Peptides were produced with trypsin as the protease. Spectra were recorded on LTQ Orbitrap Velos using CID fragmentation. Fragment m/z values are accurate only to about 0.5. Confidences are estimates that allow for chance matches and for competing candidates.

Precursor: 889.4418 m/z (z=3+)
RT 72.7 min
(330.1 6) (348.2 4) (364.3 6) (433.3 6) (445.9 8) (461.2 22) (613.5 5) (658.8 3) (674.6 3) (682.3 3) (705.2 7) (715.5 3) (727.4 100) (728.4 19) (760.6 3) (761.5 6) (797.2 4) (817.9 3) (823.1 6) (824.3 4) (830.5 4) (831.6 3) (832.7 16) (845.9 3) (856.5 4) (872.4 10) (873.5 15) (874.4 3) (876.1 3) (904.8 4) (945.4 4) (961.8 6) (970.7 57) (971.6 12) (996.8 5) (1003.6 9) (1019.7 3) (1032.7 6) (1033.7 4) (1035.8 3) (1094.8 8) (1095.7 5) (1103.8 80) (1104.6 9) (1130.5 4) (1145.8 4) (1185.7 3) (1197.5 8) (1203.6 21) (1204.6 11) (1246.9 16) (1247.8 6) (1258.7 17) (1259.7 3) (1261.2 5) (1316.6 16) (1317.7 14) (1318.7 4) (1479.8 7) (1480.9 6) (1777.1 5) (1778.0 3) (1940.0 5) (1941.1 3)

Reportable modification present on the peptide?
Yes, it has oxidation on M13.

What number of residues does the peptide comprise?
23 amino acid residues.

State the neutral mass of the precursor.
With 1.00728 as the proton mass, (m/z − 1.00728) × 3 = 2665.304 Da.

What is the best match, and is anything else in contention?
1. LSFIPSDSGQLIM[+15.9949]EELYPNNQVR (99%)

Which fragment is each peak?
* 727.4 = y6
* 364.3 = y6²⁺
* 445.9 = y7²⁺
* 1003.6 = y8
* 705.2 = y11²⁺
* 761.5 = y12²⁺
* 817.9 = y13²⁺
* 1103.8 = y19²⁺
* 348.2 = b3
* 461.2 = b4
* 760.6 = b7
* 1032.7 = b10
* 1145.8 = b11
* 1258.7 = b12
* 832.7 = b15²⁺
* 1777.1 = b16
* 1940.0 = b17
* 970.7 = b17²⁺
* 1246.9 = b22²⁺
* 872.4 = y7-H2O
* 1094.8 = y19-H2O²⁺
* 330.1 = b3-H2O
* 433.3 = a4
* 728.4 = y6 isotope
* 1033.7 = b10 isotope
* 1259.7 = b12 isotope
* 1778.0 = b16 isotope
* 1941.1 = b17 isotope

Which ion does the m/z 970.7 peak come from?
m/z 970.7 is assigned as b17²⁺, that is, the first 17 residues (LSFIPSDSGQLIMEELY), charge 2+.